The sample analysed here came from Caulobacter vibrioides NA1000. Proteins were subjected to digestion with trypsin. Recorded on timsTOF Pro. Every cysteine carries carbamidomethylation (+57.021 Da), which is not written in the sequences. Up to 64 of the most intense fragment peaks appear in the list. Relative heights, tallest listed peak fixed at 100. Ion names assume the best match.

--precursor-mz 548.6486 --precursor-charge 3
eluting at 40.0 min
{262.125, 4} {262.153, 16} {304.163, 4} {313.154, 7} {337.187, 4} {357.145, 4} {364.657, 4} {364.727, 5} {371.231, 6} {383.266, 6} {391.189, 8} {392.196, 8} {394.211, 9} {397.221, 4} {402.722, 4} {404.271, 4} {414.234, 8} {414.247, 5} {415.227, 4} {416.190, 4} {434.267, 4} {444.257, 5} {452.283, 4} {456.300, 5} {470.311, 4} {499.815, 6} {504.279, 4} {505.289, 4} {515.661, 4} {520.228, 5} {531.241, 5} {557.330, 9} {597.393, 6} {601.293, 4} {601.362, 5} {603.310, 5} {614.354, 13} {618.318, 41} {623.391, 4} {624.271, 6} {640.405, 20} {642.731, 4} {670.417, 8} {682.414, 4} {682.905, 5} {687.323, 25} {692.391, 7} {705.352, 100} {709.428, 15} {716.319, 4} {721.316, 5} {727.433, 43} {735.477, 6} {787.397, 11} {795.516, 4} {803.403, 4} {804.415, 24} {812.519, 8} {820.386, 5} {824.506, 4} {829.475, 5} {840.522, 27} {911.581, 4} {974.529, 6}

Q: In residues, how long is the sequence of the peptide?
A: 15 residues in total.

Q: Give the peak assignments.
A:
262.153  y2 +SR
391.189  y3 +E
504.279  y4 +I
618.318  y5 +N
705.352  y6 +S
804.415  y7 +V
402.722  y7^2+
974.529  y9 +GL
557.330  b5
670.417  b6 +L
727.433  b7 +G
840.522  b8 +L
601.293  y5-NH3
787.397  y7-NH3
692.391  y13-NH3^2+
452.283  b4-H2O
709.428  b7-H2O
682.905  b13-H2O^2+
371.231  LSLG internal
383.266  LGLV internal
414.234  LVSN internal

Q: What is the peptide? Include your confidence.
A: DKLLSLGLVSNIESR
Conf.: very strong

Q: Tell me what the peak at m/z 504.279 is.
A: m/z 504.279: y4, the last 4 residues (IESR), charge 1+.

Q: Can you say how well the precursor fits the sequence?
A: From the calculated m/z, 548.6491, an error of -0.9 ppm follows.